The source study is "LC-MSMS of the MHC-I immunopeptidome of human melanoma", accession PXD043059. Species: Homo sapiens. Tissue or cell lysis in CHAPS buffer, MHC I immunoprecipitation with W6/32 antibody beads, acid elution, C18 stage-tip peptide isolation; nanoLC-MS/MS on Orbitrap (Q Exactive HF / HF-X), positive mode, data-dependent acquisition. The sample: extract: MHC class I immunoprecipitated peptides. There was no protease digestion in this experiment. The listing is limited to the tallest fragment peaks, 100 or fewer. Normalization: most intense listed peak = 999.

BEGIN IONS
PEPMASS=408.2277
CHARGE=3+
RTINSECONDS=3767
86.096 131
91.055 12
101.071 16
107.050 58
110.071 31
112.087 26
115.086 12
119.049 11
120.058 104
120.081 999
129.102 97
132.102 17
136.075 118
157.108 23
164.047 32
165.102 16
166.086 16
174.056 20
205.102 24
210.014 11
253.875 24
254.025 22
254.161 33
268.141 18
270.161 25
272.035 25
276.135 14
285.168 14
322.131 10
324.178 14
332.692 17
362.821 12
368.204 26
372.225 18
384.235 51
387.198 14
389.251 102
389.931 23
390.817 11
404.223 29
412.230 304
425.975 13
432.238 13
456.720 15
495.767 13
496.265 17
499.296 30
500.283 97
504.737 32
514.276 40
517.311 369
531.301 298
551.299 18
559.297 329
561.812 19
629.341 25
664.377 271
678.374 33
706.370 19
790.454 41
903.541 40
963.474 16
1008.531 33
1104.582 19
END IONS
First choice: RPTGFFQRTL
Probability correct: 99%
Also possible: none found
Modifications: none | Elemental formula: C56H87N17O14 | Intensity explained: 74% | Bond coverage: 7 of 9 | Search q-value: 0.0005 | Order not fixed by the main ion series: R1-P2, T3-G4
Peaks accounted for:
132.102 → y1
389.251 → y3
517.311 → y4
664.377 → y5
332.692 → y5++
254.161 → b2
412.230 → b4
559.297 → b5
706.370 → b6
495.767 → b8++
372.225 → y3-NH3
499.296 → y4-H2O
500.283 → y4-NH3
324.178 → y5-NH3++
384.235 → a4
531.301 → a5
678.374 → a6
276.135 → int FQ
285.168 → int QR
432.238 → int FQR
86.096 → imm L/I
101.071 → imm Q
112.087 → imm R-NH3
120.081 → imm F